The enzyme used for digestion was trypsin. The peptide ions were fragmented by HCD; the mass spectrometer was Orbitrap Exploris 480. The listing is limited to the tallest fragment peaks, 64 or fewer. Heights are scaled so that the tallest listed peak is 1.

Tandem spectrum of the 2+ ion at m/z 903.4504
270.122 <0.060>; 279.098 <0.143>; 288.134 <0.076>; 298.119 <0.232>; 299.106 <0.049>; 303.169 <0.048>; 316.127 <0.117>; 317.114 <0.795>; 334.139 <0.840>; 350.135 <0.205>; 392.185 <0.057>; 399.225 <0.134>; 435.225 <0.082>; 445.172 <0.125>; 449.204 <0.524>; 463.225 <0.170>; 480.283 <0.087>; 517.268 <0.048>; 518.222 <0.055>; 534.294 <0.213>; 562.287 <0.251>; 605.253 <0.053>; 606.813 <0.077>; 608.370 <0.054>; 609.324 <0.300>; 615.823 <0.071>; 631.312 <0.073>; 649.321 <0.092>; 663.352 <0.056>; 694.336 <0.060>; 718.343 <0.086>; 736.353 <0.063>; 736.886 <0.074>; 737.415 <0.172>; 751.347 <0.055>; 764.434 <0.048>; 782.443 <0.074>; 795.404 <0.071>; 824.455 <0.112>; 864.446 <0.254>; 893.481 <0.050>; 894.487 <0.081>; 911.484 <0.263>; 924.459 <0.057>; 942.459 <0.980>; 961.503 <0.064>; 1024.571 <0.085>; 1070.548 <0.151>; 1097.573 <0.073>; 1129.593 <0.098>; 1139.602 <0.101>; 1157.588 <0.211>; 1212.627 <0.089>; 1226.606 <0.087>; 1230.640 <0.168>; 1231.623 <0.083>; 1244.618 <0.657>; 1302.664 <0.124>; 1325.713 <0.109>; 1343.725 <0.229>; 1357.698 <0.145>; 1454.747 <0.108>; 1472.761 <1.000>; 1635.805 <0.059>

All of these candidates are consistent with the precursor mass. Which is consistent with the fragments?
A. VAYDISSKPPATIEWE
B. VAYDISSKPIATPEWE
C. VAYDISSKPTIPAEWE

Select A (VAYDISSKPPATIEWE).

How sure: 99%
Peaks accounted for: int YD at 279.098, int SSK at 303.169, y2-H2O at 316.127, y2 at 334.139, int AYD at 350.135, int YDI at 392.185, y3-H2O at 445.172, b4 at 449.204, int PPATI at 480.283, a5 at 534.294, b5 at 562.287, b12-H2O²⁺ at 606.813, int PPATIE at 609.324, b12²⁺ at 615.823, b6-H2O at 631.312, b6 at 649.321, b13-H2O²⁺ at 663.352, b7-H2O at 718.343, b7 at 736.353, b14²⁺ at 736.886, b8 at 864.446, y8-H2O at 924.459, y8 at 942.459, b9 at 961.503, y9 at 1070.548, b11 at 1129.593, y10 at 1157.588, b12-H2O at 1212.627, y11-H2O at 1226.606, b12 at 1230.640, y11 at 1244.618, b13-H2O at 1325.713, b13 at 1343.725, y12 at 1357.698, b14-H2O at 1454.747, b14 at 1472.761, y14 at 1635.805